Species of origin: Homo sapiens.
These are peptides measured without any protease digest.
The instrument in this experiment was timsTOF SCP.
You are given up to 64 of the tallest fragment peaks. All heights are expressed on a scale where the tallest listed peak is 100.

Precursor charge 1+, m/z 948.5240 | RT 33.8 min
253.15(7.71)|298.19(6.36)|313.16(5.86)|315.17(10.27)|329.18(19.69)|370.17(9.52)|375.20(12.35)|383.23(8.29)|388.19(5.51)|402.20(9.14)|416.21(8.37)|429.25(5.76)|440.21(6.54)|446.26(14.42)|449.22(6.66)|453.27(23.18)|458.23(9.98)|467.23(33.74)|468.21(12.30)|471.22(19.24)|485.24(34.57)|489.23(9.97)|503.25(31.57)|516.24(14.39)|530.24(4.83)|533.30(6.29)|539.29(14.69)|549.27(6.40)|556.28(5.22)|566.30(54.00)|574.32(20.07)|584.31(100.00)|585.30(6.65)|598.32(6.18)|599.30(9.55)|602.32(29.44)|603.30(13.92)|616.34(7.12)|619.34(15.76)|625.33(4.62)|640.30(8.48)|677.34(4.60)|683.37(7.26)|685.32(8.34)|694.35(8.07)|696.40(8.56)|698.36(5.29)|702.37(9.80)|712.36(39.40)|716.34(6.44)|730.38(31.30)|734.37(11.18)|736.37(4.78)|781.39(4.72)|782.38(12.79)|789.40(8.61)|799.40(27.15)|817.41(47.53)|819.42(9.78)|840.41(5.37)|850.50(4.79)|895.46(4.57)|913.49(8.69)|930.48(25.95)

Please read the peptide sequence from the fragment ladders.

The precursor ion (m/z 948.5240, charge 1+) has a neutral mass of 947.517 Da.

For the y series, read from the C-terminus and start from water plus a proton (19.018):
y 446.26: +427.24 = an unassigned stretch
y 533.30: +87.04 = S
y 734.37: +201.07 = possibly N + S
The whole peptide (MH+) lies 214.15 above the last y ion, matching an unassigned stretch

b ions in order from the N-terminus, measured from a proton (1.007):
b 329.18: +328.17 = an unassigned stretch
b 416.21: +87.03 = S
b 503.25: +87.04 = S
b 602.32: +99.07 = V
b 730.38: +128.06 = Q
b 817.41: +87.03 = S
Last b ion to MH+ minus water: 113.10 = L/I

Between the cleavages of b 329.18 and y 734.37, by the precursor mass: 114.02 = N

Combined: <214.15>NSSVQSL. These steps give only the mass of each gap. Read L as L or I.

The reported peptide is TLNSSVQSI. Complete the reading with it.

214.15 = TL (calculated 214.132)
Total: 947.492 Da calculated, 947.517 Da from the precursor.

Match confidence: 0.90
Assignments: 584.31 is b6-H2O+; 817.41 is b8+; 485.24 is b5-H2O+; 503.25 is b5+; 730.38 is b7+; 602.32 is b6+; 799.40 is b8-H2O+; 574.32 is a6+; 329.18 is b3+; 446.26 is y4+; 603.30 is y6-NH3+; 734.37 is y7+; 315.17 is int LNS; 402.20 is int LNSS; 416.21 is b4+; 585.30 is b6-NH3+; 533.30 is y5+; 388.19 is int NSSV